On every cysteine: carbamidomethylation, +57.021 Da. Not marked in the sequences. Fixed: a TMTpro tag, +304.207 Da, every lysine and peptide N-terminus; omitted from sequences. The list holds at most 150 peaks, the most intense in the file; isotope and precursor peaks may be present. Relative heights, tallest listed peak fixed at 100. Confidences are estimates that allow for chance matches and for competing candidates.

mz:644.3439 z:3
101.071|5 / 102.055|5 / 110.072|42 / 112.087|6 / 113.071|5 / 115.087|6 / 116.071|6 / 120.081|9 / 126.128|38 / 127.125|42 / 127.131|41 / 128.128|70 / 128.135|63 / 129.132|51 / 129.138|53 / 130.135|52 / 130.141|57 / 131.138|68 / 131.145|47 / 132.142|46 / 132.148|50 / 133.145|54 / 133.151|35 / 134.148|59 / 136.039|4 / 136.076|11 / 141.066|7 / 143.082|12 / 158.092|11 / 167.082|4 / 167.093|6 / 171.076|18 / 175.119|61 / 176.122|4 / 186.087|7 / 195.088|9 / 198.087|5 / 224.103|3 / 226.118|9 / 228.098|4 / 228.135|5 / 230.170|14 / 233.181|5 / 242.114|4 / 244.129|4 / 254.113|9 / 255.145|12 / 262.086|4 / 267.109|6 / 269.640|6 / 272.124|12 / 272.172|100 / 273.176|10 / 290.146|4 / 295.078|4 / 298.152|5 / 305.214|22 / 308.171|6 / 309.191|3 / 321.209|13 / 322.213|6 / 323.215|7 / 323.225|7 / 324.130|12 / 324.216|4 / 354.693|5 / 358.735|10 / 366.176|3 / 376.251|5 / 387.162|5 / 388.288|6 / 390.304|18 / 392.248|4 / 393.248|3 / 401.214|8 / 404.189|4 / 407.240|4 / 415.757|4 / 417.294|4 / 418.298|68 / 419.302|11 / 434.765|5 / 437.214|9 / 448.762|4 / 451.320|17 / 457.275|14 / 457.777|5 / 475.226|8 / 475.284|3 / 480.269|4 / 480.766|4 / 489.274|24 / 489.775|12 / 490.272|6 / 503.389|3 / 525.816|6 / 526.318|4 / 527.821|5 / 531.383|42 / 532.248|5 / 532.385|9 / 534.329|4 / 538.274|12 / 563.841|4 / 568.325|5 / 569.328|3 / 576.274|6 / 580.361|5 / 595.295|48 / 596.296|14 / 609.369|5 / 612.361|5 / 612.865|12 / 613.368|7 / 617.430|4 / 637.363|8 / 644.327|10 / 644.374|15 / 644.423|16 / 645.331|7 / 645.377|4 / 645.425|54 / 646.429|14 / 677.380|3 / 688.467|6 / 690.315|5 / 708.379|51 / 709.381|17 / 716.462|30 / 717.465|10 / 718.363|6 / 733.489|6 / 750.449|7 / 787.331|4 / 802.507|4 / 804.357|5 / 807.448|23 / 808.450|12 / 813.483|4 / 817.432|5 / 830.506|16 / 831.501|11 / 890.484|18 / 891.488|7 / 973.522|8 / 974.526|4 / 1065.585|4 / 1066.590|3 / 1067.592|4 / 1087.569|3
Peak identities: y1+ +R at 175.119 | y2+ +P at 272.172 | y3+ +E at 401.214 | y4+ +H at 538.274 | y4++ at 269.640 | y5+ +G at 595.295 | y5++ at 298.152 | y6+ +L at 708.379 | y6++ at 354.693 | y7+ +V at 807.448 | b1+ +L at 418.298 | b2+ +I at 531.383 | b4+ +NA at 716.462 | b5+ +N at 830.506 | y1-NH3+ at 158.092 | y2-NH3+ at 255.145 | y8-CH4SO+ at 890.484 | b5-NH3+ at 813.483 | a1+ at 390.304 | a2+ at 503.389 | a3+ at 617.430 | a4+ at 688.467 | a5+ at 802.507 | GH-CO internal at 167.093 | NA internal at 186.087 | GH internal at 195.088 | IN internal at 228.135 | NM[+15.9949] internal at 262.086 | HE internal at 267.109 | M[+15.9949]M[+15.9949] internal at 295.078 | LGH internal at 308.171 | GHE internal at 324.130 | VLGH internal at 407.240 | LGHE internal at 437.214 | imm(E) at 102.055 | imm(H) at 110.072 | imm(R-NH3) at 112.087 | whole tag at 305.214 | reporter at 126.128 | reporter at 127.125 | reporter at 127.131 | reporter at 128.128 | reporter at 128.135 | reporter at 129.132 | reporter at 129.138 | reporter at 130.135 | reporter at 130.141 | reporter at 131.138 | reporter at 131.145 | reporter at 132.142 | reporter at 132.148 | reporter at 133.145 | reporter at 133.151 | reporter at 134.148 | y1+ isotope at 176.122 | y2+ isotope at 273.176 | b1+ isotope at 419.302 | b2+ isotope at 532.385 | y5+ isotope at 596.296 | y6+ isotope at 709.381 | b4+ isotope at 717.465 | y7+ isotope at 808.450 | b5+ isotope at 831.501 | y8-CH4SO+ isotope at 891.488
Ranked matches:
* LINANM[+15.9949]M[+15.9949]VLGHEPR (confident)
PTMs: oxidation on M6 and oxidation on M7
Molecular formula: C76[13C]7H140N22[15N]2O24S2
Theoretical neutral mass: 1930.0089 Da
Mass error: +0.5 ppm
Protein match: 26S proteasome non-ATPase regulatory subunit 14 (PSMD14, O00487)
Residues: 162-175
Neutral mass: 1930.010 Da
Order taken from the database: N3-A4

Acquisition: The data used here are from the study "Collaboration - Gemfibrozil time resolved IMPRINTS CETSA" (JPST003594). The sample was obtained from Homo sapiens. Proteins were subjected to digestion with trypsin. The measurements used Q Exactive as the mass spectrometer and HCD for fragmentation.